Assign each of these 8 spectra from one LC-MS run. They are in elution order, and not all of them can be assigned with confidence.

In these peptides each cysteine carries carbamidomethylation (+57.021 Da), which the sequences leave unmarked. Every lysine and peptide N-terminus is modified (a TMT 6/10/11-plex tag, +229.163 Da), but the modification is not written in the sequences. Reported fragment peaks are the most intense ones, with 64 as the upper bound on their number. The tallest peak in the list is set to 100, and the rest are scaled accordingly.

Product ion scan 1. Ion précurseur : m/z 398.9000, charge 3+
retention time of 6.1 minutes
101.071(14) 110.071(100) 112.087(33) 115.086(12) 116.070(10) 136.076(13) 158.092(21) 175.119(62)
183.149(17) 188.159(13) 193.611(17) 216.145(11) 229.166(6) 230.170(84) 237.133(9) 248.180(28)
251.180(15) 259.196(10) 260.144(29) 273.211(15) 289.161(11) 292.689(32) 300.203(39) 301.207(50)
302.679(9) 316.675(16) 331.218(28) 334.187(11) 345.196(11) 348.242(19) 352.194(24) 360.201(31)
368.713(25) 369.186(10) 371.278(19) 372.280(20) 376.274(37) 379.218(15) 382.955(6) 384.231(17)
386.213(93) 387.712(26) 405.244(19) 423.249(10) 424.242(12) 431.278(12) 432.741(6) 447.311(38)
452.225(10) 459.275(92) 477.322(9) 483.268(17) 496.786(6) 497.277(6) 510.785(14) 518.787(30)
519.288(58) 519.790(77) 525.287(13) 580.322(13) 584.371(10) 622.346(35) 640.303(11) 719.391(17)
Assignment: TQPPRPGGR
Confidence: highly likely
Intensity explained: 39%
Protein: Methionyl-tRNA formyltransferase (fmt, A0A5P6ND39)
Peak labels: {"175.119": "y1", "289.161": "y3", "386.213": "y4", "193.611": "y4++", "368.713": "y7++", "432.741": "y8++", "331.218": "b1", "459.275": "b2", "405.244": "b5++", "158.092": "y1-NH3", "369.186": "y4-NH3", "525.287": "y5-NH3", "622.346": "y6-NH3", "719.391": "y7-NH3", "360.201": "y7-NH3++", "431.278": "a2", "101.071": "imm(Q)", "112.087": "imm(R-NH3)", "230.170": "tag ion"}

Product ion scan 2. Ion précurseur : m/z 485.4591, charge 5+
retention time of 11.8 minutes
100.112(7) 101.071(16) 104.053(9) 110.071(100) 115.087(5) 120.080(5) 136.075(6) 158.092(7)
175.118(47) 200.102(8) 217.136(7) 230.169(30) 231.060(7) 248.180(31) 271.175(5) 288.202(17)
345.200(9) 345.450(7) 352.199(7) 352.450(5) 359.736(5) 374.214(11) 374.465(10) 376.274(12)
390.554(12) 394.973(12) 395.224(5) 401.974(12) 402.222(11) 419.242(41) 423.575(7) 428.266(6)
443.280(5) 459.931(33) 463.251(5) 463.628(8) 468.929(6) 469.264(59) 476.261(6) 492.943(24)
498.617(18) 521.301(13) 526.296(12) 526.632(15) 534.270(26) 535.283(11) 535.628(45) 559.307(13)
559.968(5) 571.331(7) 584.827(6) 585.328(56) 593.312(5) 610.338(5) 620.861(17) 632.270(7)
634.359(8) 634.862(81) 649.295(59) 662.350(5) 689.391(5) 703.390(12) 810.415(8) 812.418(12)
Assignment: KMHGEQVHAQAVN[Deamidated]DMIR
Confidence: highly likely
Intensity explained: 66%
Protein: Trigger factor (tig, A0A5P6NCR0)
Peak labels: {"175.118": "y1", "288.202": "y2", "419.242": "y3", "534.270": "y4", "649.295": "y5", "359.736": "b2++", "428.266": "b3++", "521.301": "b5++", "585.328": "b6++", "390.554": "b6+++", "634.862": "b7++", "423.575": "b7+++", "703.390": "b8++", "469.264": "b8+++", "492.943": "b9+++", "535.628": "b10+++", "559.307": "b11+++", "158.092": "y1-NH3", "271.175": "y2-NH3", "632.270": "y5-NH3", "200.102": "internal-AQ", "231.060": "internal-N[Deamidated]D", "101.071": "imm(Q)", "104.053": "imm(M)", "110.071": "imm(H)", "230.169": "tag ion"}

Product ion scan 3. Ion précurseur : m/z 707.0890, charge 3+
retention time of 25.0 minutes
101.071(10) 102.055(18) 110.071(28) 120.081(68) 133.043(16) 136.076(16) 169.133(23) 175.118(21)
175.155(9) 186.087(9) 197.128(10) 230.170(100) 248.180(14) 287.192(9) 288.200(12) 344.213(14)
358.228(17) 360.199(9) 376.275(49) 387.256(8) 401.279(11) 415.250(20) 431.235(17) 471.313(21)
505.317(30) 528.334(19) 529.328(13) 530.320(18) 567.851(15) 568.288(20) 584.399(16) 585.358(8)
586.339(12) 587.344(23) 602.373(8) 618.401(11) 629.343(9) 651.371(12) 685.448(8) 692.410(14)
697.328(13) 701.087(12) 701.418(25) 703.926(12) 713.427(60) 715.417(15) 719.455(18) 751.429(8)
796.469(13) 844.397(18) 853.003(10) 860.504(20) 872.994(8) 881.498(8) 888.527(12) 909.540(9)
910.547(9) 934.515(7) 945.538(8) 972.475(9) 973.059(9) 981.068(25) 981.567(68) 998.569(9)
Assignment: no reliable match

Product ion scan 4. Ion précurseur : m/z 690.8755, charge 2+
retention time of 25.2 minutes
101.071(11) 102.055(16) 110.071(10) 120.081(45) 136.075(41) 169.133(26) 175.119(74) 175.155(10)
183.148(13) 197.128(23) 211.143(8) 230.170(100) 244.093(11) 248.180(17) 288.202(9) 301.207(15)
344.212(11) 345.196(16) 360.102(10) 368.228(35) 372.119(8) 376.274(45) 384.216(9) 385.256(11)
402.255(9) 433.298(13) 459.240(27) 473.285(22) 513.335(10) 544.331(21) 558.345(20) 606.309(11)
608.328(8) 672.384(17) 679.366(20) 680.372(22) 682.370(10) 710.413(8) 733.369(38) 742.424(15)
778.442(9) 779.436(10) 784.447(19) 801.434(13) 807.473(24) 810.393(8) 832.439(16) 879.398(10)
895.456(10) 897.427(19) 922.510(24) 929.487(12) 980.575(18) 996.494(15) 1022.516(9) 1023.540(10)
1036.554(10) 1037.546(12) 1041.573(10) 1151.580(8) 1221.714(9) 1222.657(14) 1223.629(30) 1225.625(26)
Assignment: NN[Deamidated]FFGSVPLR
Confidence: about even
Other contenders: N[Deamidated]NFFGSVPLR (about even)
Protein: TonB-dependent receptor (D0Y83_15580, A0A5P6NEP1)
Peak labels for the first candidate: {"175.119": "y1", "288.202": "y2", "385.256": "y3", "922.510": "y8", "1037.546": "y9", "344.212": "b1", "459.240": "b2", "606.309": "b3", "810.393": "b5", "897.427": "b6", "996.494": "b7", "368.228": "y3-NH3", "682.370": "p-NH3++", "120.081": "imm(F)", "230.170": "tag ion"}

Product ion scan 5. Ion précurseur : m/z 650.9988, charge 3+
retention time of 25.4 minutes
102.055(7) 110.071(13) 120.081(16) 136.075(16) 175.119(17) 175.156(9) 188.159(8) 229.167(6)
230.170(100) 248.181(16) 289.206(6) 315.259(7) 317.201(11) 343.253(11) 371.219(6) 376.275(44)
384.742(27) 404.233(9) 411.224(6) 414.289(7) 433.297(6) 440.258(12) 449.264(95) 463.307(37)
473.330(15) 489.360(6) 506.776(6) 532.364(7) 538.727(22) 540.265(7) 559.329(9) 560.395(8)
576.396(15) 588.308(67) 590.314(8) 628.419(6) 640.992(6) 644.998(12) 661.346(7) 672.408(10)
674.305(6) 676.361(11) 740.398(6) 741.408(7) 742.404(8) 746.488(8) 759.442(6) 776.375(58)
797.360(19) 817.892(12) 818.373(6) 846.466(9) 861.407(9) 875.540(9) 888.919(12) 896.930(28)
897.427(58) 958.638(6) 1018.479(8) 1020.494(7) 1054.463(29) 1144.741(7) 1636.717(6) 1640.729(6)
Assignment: SSWADYDEGLISK + a sodium ion in place of a proton (+21.982 Da) (site open)
Confidence: highly likely
Peak labels: {"376.275": "y1", "463.307": "y2", "576.396": "y3", "746.488": "y5", "449.264": "y6++", "506.776": "y7++", "588.308": "y8++", "817.892": "y12++", "317.201": "b1", "404.233": "b2", "590.314": "b3", "661.346": "b4", "776.375": "b5", "1054.463": "b7", "440.258": "y6-H2O++", "289.206": "a1", "644.998": "p-H2O+++", "136.075": "imm(Y)", "230.170": "tag ion"}

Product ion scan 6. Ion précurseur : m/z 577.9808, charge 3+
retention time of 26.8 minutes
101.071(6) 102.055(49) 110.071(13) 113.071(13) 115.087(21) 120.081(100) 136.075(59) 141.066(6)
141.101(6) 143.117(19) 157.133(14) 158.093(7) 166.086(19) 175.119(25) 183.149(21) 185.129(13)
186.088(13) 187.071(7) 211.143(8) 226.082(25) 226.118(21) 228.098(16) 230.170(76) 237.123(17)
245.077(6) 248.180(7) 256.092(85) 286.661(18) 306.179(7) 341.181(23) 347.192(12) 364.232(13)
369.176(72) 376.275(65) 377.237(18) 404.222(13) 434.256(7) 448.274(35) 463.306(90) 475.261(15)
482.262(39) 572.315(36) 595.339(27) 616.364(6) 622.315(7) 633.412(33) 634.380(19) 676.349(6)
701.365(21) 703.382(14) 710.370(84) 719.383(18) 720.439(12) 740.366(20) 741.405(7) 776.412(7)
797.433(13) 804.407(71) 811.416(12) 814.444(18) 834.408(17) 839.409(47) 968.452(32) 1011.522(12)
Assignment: FGVTYVDFPAGATR at M+2
Confidence: highly likely
Intensity explained: 31%
Peak labels: {"175.119": "y1", "404.222": "y4", "475.261": "y5", "572.315": "y6", "286.661": "y6++", "719.383": "y7", "834.408": "y8", "377.237": "b1", "434.256": "b2", "634.380": "b4", "797.433": "b5", "1011.522": "b7", "158.093": "y1-NH3", "701.365": "y7-H2O", "616.364": "b4-H2O", "226.118": "internal-PAG", "120.081": "imm(F)", "136.075": "imm(Y)", "230.170": "tag ion"}

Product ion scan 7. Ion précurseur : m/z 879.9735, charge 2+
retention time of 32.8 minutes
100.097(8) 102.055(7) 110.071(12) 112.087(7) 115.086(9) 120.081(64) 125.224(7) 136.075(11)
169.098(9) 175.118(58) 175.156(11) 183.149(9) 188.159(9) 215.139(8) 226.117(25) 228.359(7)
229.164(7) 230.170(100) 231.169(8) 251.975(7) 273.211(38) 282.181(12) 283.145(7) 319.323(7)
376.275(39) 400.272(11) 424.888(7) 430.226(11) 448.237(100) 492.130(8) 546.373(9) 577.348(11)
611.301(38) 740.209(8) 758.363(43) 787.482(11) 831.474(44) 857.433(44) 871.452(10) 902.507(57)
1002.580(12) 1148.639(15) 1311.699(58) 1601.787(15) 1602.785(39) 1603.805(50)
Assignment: W[Dioxidation]YFVPALLGFER
Confidence: about even
Peak labels: {"175.118": "y1", "902.507": "y8", "1148.639": "y10", "1311.699": "y11", "448.237": "b1", "611.301": "b2", "758.363": "b3", "857.433": "b4", "871.452": "p-NH3++", "169.098": "internal-PA", "282.181": "internal-PAL", "102.055": "imm(E)", "112.087": "imm(R-NH3)", "120.081": "imm(F)", "136.075": "imm(Y)", "230.170": "tag ion"}

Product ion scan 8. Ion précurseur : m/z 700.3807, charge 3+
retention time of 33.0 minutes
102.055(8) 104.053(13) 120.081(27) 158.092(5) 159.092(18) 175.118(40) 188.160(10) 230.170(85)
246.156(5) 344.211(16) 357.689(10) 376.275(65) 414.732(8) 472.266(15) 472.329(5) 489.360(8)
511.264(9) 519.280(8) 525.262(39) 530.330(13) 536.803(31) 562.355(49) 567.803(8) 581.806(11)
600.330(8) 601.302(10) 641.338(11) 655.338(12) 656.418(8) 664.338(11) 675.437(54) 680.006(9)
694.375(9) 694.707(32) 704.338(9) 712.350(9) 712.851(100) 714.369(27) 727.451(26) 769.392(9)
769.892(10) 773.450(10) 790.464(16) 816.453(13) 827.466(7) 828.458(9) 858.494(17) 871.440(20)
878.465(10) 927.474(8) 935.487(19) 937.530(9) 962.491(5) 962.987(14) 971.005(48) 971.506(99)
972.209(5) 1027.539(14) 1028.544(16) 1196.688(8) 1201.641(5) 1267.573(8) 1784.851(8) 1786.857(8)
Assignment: no peptide assigned

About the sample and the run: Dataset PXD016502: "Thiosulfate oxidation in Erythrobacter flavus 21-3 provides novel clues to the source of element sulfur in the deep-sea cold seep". The sample comes from Qipengyuania flava. The study asks how the cold-seep bacterium Erythrobacter flavus 21-3, which lacks the Sox complex, oxidises thiosulfate and makes zero-valent sulfur. TMT proteomics compared cells grown in 2216E medium with or without 40 mM thiosulfate, harvested at 18 h and 36 h, in three biological replicates. Candidate genes were then tested with knockout mutants. Sample details: strain: 21-3; genome: CP032228; material: cells; genotype: wild type; medium: 2216E marine broth in artificial seawater. Digestion was done with trypsin. Fragmentation: HCD; instrument: Q Exactive Plus.